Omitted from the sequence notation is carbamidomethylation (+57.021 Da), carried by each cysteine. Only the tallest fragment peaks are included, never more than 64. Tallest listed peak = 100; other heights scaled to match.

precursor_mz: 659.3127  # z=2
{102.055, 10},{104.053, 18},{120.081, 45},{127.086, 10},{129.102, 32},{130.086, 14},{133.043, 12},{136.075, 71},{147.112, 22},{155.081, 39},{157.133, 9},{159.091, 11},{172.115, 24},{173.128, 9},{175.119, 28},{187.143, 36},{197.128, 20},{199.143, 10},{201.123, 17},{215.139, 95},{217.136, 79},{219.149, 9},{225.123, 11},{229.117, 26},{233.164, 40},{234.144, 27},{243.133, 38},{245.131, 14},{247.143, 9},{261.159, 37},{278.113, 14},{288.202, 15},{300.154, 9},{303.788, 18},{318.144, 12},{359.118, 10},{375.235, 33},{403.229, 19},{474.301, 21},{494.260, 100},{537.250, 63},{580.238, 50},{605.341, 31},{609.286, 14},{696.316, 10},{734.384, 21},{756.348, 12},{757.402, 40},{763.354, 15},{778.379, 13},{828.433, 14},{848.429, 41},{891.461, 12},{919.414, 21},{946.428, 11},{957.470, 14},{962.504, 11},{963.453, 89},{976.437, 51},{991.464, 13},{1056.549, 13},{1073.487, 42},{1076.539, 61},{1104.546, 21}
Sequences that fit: {"MLPGYFDPYSK": "confident, 99%"}
Molecular formula: C63H88N12O17S
Calculated mass: 1316.6111 Da
Mass error: -0.2 ppm
Intensity explained: 39%
Backbone bonds with an ion: 8 of 10
From protein: Procollagen galactosyltransferase 1-like isoform X1 (LOC116297696, A0A6P8I210)
Location: 388-398
Precursor neutral mass: 1316.611 Da
Order not fixed by the main ion series: M1-L2, P8-Y9
Peak labels:
m/z 104.053: imm(M)
m/z 120.081: imm(F)
m/z 129.102: y1-18
m/z 130.086: y1-17
m/z 136.075: imm(Y)
m/z 147.112: y1
m/z 217.136: a2
m/z 234.144: y2
m/z 245.131: b2
m/z 318.144: int PGY
m/z 494.260: y4
m/z 537.250: y9^2
m/z 580.238: int PGYFD
m/z 609.286: y5
m/z 756.348: y6
m/z 919.414: y7
m/z 976.437: y8
m/z 1073.487: y9
Looks chimeric with: ELLDNEMVSLR/2 at m/z 659.84, with y1 175.119, b2 243.133, y2 288.202, y3 375.235, y4 474.301, y5 605.341, y6 734.384, y7 848.429, y8 963.453, y9 1076.539

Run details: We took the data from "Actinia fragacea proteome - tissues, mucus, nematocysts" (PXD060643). Material from Actinia fragacea was analysed. Conditions of this sample: material: nematocysts; extract: SDT buffer protein extract, trypsin digest. Digestion was done with trypsin. Instrument | Q Exactive HF.